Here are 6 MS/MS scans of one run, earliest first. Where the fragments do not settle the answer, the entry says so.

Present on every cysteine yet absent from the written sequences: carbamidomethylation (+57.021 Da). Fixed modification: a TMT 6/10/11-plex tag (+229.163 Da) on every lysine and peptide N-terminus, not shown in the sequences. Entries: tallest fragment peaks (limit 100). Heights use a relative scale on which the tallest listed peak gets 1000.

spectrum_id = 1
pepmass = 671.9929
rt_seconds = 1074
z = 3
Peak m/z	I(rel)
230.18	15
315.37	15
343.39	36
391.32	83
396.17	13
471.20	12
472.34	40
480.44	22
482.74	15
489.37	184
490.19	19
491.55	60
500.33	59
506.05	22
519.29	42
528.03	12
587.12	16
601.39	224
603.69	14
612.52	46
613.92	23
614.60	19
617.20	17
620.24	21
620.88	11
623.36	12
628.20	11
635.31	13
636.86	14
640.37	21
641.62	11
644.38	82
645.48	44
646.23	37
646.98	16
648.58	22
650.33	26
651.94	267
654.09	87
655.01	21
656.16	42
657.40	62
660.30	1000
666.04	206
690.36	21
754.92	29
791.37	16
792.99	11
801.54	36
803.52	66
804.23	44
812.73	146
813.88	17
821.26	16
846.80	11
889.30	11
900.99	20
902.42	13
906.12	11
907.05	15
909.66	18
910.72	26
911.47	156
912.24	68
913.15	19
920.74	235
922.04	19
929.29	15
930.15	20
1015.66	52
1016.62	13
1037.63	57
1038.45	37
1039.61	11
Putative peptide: no confident match

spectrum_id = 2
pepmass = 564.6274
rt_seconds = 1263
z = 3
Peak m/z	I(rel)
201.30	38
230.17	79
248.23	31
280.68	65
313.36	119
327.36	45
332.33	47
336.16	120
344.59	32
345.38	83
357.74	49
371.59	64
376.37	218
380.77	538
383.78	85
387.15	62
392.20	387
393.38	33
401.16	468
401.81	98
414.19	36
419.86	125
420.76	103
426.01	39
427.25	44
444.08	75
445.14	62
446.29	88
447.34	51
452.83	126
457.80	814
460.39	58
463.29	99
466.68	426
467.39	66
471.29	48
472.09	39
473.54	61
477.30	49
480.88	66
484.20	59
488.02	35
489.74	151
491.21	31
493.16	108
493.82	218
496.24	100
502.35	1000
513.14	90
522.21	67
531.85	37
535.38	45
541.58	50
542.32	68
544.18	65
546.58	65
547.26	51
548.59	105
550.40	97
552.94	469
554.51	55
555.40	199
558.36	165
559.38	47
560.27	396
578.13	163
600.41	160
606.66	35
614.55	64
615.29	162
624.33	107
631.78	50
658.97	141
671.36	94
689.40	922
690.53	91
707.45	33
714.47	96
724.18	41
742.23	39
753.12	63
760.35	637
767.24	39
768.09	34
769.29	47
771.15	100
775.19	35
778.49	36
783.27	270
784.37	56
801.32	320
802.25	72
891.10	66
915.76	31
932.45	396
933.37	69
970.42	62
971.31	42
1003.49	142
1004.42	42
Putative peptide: ELQNSMAED(-18.01)SK
How sure: 60%
Competing matches: ELQNSMAEDS(-18.01)K (confidence 25%)
These differ only in where the modification sits.
Taxon: Mus musculus
What each peak is, taking the likeliest candidate:
345.38  y4^2+
376.37  y1
380.77  y5^2+
392.20  b5-H2O^2+
401.16  b5^2+
446.29  y6^2+ or y2-NH3
457.80  b6-H2O^2+
463.29  y2
466.68  b6^2+
489.74  y7^2+
502.35  b7^2+
542.32  y3-H2O
560.27  y3
600.41  b3
615.29  b9^2+
658.97  b10^2+
671.36  y4-H2O
689.40  y4
690.53  y4 13C
714.47  b4
760.35  y5
801.32  b5
802.25  b5 13C
932.45  b6
933.37  b6 13C
1003.49  b7
1004.42  b7 13C

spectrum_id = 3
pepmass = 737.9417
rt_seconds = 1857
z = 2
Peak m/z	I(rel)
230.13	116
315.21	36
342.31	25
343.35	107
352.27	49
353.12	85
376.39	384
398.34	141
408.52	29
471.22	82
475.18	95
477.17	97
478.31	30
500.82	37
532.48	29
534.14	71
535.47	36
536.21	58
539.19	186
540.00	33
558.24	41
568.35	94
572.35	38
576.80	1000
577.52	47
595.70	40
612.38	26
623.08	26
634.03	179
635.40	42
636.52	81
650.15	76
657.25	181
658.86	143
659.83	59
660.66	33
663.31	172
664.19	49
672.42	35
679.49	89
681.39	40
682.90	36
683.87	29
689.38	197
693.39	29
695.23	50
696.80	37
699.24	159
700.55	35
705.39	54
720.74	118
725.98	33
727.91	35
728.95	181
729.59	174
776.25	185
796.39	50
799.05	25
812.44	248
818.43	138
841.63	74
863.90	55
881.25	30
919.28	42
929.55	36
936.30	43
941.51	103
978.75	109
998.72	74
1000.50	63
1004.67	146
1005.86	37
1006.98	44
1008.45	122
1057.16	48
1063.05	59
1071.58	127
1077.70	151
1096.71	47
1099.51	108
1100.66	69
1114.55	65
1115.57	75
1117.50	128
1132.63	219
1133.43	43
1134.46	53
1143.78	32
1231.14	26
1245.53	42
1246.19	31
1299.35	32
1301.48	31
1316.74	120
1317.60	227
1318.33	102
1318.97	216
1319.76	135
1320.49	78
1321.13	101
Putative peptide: LQGEIAHVK, carrying a sodium ion in place of a proton (+21.982 Da) at an undetermined site
How sure: 90%
Competing matches: none close
Taxon: Homo sapiens
What each peak is:
315.21  a1
343.35  b1
376.39  y1
471.22  b2
475.18  y2
612.38  y3
679.49  b4
728.95  precursor-H2O^2+
929.55  y6-H2O
1000.50  b7
1004.67  y7
1005.86  y7 13C
1099.51  b8
1100.66  b8 13C
1132.63  y8

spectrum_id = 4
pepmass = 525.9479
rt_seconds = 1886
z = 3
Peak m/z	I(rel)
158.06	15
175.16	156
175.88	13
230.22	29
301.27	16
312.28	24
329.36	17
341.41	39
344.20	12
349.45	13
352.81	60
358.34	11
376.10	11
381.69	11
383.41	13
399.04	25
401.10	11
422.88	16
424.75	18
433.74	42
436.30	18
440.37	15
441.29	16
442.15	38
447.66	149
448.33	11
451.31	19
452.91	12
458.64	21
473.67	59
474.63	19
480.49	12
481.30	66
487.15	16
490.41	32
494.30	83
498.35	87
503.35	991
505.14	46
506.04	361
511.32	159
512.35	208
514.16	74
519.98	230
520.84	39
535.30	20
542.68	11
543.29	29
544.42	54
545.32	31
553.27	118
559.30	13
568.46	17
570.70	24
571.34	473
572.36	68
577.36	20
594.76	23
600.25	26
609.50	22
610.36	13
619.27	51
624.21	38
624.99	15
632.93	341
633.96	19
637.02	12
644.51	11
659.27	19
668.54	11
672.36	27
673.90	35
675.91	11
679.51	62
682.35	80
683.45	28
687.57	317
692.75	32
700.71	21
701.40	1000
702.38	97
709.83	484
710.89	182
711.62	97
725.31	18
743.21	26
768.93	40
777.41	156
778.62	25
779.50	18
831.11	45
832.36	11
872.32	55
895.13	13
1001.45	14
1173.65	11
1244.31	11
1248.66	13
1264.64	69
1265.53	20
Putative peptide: VLETAEEIQHR with a sodium ion in place of a proton (+21.982 Da); the site is not settled
How sure: 90%
Competing matches: none close
Taxon: Mus musculus
What each peak is:
175.16  y1
312.28  y2
447.66  b6^2+
494.30  y8-H2O^2+
503.35  y8^2+
512.35  b7^2+
519.98  precursor-H2O^3+
535.30  y4-H2O
543.29  a3
553.27  y4
571.34  b3
572.36  b3 13C
632.93  b9^2+
672.36  b4
682.35  y5
683.45  y5 13C
701.40  b10^2+
1264.64  b9
1265.53  b9 13C

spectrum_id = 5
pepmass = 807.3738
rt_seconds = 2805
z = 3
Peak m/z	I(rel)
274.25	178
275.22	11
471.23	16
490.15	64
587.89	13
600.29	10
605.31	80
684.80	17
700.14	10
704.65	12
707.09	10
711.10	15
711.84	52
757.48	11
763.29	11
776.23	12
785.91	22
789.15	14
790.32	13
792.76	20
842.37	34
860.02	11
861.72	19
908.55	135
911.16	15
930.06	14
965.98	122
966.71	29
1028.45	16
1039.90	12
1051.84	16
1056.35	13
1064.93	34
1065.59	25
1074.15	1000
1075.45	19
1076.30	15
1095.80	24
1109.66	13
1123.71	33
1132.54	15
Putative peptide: LQELESCSGLGSTSDDTDVR with a sodium ion in place of a proton (+21.982 Da); the site is not settled
How sure: 40%
Competing matches: none close
What each peak is:
274.25  y2
490.15  y4
605.31  y5
842.37  b5
908.55  b15^2+
965.98  b16^2+
1064.93  b18-H2O^2+
1074.15  b18^2+ or y10
1123.71  b19^2+

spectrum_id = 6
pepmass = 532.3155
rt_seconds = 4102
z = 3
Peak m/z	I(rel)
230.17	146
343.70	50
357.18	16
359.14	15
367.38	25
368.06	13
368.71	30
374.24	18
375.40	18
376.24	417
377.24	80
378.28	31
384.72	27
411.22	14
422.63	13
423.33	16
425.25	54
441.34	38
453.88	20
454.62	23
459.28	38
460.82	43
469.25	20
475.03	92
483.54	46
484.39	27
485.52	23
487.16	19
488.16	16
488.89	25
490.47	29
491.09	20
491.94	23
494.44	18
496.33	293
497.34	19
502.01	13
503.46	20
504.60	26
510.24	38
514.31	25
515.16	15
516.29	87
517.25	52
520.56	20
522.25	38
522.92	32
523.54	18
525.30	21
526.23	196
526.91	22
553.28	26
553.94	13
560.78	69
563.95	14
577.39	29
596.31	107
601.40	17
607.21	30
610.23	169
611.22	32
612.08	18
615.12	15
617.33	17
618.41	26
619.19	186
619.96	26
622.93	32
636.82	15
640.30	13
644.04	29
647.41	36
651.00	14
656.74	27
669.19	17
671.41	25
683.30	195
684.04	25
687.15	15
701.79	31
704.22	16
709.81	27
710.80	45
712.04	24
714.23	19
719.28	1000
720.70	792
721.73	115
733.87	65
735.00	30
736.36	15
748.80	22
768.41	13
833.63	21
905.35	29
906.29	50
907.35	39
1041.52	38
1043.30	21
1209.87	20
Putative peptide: no confident match

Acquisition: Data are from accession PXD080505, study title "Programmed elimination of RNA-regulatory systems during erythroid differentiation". Species in the dataset: Homo sapiens and Mus musculus. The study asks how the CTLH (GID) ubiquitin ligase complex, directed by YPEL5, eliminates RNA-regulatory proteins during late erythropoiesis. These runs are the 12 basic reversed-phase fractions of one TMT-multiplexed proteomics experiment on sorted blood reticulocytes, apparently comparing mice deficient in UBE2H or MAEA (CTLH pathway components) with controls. Experimental condition: material: sorted blood reticulocytes; method: TMT multiplexed, SPS-MS3 with FAIMS; fraction: BPRP fraction 08. Digestion enzyme: trypsin. Fragmentation was done with CID. MS2 resolution: low (0.5 m/z tolerance).